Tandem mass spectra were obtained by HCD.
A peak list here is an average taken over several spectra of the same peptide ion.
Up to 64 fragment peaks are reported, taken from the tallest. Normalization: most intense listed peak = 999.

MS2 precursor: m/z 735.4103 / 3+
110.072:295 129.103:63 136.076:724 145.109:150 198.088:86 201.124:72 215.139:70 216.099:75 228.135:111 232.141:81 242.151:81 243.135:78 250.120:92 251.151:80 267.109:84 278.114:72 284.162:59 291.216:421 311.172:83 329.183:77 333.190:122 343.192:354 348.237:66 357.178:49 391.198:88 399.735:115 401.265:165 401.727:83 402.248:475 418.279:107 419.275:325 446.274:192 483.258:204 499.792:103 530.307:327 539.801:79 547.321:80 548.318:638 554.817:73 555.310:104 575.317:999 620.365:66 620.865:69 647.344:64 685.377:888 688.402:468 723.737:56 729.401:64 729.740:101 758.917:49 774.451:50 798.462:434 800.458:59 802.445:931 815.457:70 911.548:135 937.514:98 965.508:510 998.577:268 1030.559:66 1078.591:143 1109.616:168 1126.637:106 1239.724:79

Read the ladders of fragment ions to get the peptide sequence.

Precursor m/z 735.4103, charge 3+, neutral mass 2203.209 Da.

y series, read from the C-terminus, beginning at water plus a proton (19.018):
y1 291.216: +272.198 = K(+144.10)
y2 419.275: +128.059 = Q
y3 548.318: +129.043 = E
y4 685.377: +137.059 = H
y5 798.462: +113.085 = L/I
y6 911.548: +113.086 = L/I
y7 998.577: +87.029 = S
y8 1126.637: +128.060 = Q
y9 1239.724: +113.087 = L/I
Between the last y ion and the whole peptide (MH+): 964.49 = a gap, not read here

b series read N-terminus first; origin at a proton (1.007):
b1 232.141: +231.134 = S with the terminal +144.10
b2 333.190: +101.049 = T
b3 446.274: +113.084 = L/I
b4 575.317: +129.043 = E
b5 688.402: +113.085 = L/I
b6 802.445: +114.043 = N
b7 965.508: +163.063 = Y
b8 1078.591: +113.083 = L/I

For the matched peptide, [iTRAQ4plex]-STLEINYLQSLLHEQK[iTRAQ4plex], the calculated mass is 2203.209 Da. The mass differences alone cannot distinguish L from I.

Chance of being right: 99%
Ion assignments:
ion	m/z
imm(H)	110.072
imm(Y)	136.076
whole tag	145.109
internal QS-H2O	198.088
internal SL	201.124
internal TL	215.139
internal QS	216.099
internal IN	228.135
b1	232.141
internal LQ	242.151
internal LE	243.135
internal NY-CO	250.120
internal LH	251.151
internal HE	267.109
internal NY	278.114
y1	291.216
internal LQS-H2O	311.172
internal LQS	329.183
b2	333.190
y4²⁺	343.192
internal EIN	357.178
internal INY	391.198
y5²⁺	399.735
y2-H2O	401.265
y2-NH3	402.248
a3	418.279
y2	419.275
b3	446.274
y7²⁺	499.792
y3-H2O	530.307
a4	547.321
y3	548.318
y8-H2O²⁺	554.817
y8-NH3²⁺	555.310
b4	575.317
y9²⁺	620.365
y9²⁺ 13C	620.865
y4	685.377
b5	688.402
prec-NH3³⁺	729.740
y11²⁺	758.917
a6	774.451
y5	798.462
b6	802.445
y12²⁺	815.457
y6	911.548
a7	937.514
b7	965.508
y7	998.577
b8	1078.591
y8-NH3	1109.616
y8	1126.637
y9	1239.724